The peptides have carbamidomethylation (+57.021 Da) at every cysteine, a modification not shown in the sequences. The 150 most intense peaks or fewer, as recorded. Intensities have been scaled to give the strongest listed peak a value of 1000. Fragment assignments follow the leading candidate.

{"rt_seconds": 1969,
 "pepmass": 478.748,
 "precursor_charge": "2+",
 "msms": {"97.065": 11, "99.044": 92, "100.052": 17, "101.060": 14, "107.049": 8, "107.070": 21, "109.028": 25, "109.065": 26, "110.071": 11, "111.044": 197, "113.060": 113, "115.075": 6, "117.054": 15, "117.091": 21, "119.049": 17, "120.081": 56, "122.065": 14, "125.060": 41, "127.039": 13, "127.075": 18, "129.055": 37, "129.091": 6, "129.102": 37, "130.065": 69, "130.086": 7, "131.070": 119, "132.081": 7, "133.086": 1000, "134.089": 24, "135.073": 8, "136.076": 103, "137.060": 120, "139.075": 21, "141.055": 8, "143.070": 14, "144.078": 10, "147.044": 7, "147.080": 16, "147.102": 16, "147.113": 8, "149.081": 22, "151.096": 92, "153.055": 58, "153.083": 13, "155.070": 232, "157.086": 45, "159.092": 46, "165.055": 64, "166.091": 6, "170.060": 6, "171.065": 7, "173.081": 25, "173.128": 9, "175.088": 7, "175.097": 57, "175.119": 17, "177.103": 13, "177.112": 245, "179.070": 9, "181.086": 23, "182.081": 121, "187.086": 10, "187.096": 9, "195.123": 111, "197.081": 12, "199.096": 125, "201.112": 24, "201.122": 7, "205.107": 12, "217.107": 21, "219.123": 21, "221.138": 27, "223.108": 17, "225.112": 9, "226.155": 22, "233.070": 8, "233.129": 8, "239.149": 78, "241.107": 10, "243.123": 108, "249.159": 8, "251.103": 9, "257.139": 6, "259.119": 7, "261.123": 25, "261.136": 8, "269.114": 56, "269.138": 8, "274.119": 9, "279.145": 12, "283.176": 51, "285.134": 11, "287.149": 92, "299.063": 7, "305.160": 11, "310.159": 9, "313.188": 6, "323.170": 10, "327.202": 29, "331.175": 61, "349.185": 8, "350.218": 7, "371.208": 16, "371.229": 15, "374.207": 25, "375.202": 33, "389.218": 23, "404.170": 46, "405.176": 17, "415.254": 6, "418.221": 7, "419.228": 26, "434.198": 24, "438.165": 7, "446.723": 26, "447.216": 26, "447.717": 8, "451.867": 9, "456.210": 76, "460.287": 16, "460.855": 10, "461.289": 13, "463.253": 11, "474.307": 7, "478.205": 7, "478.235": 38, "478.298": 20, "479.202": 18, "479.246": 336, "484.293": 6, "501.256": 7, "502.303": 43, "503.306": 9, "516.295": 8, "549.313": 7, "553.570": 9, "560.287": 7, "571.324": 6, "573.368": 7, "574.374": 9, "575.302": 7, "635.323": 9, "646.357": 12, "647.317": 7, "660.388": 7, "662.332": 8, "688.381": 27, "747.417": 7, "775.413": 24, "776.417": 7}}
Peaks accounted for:
182.081  y1 +Y
269.114  y2 +S
226.155  b2 +KP
389.218  b3 +Y
502.303  b4 +I
688.381  b5 +W
775.413  b6 +S
251.103  y2-H2O
371.208  b3-H2O
484.293  b4-H2O
474.307  a4
660.388  a5
747.417  a6
136.076  immonium Y
159.092  immonium W
503.306  b4 13C
776.417  b6 13C
Proposed peptide: KPYIWSY
Probability correct: 0.45
Also possible: none found
Observed mass: 955.481 Da

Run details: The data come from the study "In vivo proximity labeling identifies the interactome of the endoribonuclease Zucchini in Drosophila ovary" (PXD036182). Species sampled: Drosophila melanogaster. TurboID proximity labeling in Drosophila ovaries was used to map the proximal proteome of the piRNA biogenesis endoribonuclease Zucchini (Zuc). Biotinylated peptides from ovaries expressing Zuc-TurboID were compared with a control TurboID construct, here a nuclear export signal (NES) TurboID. Recorded for this sample: material: ovary; extract: streptavidin-enriched biotinylated peptides. For digestion, trypsin was used. Spectra from Orbitrap Eclipse, fragmentation method HCD.